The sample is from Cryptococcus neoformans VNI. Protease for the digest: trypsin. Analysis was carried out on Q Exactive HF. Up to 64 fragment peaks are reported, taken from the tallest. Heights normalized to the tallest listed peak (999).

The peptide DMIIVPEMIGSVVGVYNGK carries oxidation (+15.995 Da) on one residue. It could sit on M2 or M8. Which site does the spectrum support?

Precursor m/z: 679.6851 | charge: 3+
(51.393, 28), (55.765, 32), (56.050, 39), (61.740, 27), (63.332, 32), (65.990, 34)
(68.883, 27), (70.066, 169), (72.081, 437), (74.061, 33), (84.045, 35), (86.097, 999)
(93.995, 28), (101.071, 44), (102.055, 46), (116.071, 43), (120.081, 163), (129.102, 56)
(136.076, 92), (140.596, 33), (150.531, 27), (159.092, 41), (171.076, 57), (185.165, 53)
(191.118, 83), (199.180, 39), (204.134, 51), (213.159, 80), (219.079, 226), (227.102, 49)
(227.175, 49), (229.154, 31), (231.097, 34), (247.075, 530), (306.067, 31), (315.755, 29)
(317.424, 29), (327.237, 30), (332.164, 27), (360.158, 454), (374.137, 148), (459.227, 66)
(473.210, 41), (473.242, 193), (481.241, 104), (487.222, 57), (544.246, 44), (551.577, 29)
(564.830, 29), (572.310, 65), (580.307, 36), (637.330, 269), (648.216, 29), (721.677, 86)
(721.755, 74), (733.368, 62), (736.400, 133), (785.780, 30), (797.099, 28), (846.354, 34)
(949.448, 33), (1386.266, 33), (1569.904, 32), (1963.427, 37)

Assigned site M8: DMIIVPEM[Oxidation]IGSVVGVYNGK. Placement on M8 fits b2 at 247.075, b3 at 360.158 and b4 at 473.242; placement on M2 does not.

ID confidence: 99%
Peak assignments: [(74.061, "y1 2+ +K"), (204.134, "y2 +G"), (481.241, "y4 +YN"), (580.307, "y5 +V"), (637.330, "y6 +G"), (736.400, "y7 +V"), (733.368, "y14 2+"), (247.075, "b2 +DM"), (360.158, "b3 +I"), (473.242, "b4 +I"), (572.310, "b5 +V"), (129.102, "y1-H2O"), (219.079, "a2"), (332.164, "a3"), (185.165, "int(IV-CO)"), (199.180, "int(II-CO)"), (213.159, "int(IV)"), (227.102, "int(PE)"), (227.175, "int(II)"), (374.137, "int(PEM[Oxidation])"), (487.222, "int(PEM[Oxidation]I)"), (544.246, "int(PEM[Oxidation]IG)"), (70.066, "imm(P)"), (72.081, "imm(V)"), (84.045, "imm(E-H2O)"), (86.097, "imm(L/I)"), (102.055, "imm(E)"), (136.076, "imm(Y)")]